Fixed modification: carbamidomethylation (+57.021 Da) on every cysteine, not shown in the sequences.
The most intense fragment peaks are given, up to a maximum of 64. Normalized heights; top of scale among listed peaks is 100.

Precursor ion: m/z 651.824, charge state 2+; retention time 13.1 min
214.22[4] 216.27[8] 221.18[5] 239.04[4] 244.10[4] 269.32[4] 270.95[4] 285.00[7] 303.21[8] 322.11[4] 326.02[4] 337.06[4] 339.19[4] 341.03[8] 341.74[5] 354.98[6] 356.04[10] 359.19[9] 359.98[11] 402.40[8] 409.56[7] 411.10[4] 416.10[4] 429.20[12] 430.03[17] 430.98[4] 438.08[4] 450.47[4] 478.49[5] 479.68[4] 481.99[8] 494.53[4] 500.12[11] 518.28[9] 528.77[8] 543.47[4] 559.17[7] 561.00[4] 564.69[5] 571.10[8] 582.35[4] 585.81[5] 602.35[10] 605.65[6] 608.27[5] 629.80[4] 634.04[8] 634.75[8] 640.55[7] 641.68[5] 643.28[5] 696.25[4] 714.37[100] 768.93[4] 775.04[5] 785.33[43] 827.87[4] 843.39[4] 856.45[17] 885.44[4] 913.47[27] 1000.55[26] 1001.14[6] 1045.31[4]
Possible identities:
1) TGGSSGAAPTNVQR | 0.99
Modified residues: none
Formula: C51H87N19O21
Monoisotopic mass: 1301.6324 Da
Bonds covered: 7 of 13
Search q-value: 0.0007
Protein: Aminoacyl tRNA synthase complex-interacting multifunctional protein 2 (Aimp2, Q8R010)
Position in protein: 288-301
Precursor neutral mass: 1301.633 Da
Assigned peaks: {"y6": 714.37, "y7": 785.33, "y9": 913.47, "y10": 1000.55, "y8": 856.45, "b6-H2O": 429.20, "b7": 518.28, "y2 or b4": 303.21, "b3": 216.27, "y3": 402.40}

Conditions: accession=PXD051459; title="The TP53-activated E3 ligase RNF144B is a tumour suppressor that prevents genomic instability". Sample origin: Mus musculus. Experimental condition: material: oncogene-expressing (E1A, HRas G12V) mouse embryonic fibroblasts; genotype: control shRNA (Renilla); medium: DMEM with 10% FBS. The enzyme used for digestion was trypsin. The peptide ions were fragmented by HCD; the mass spectrometer was Orbitrap Eclipse. Fragment tolerance: 0.5 m/z.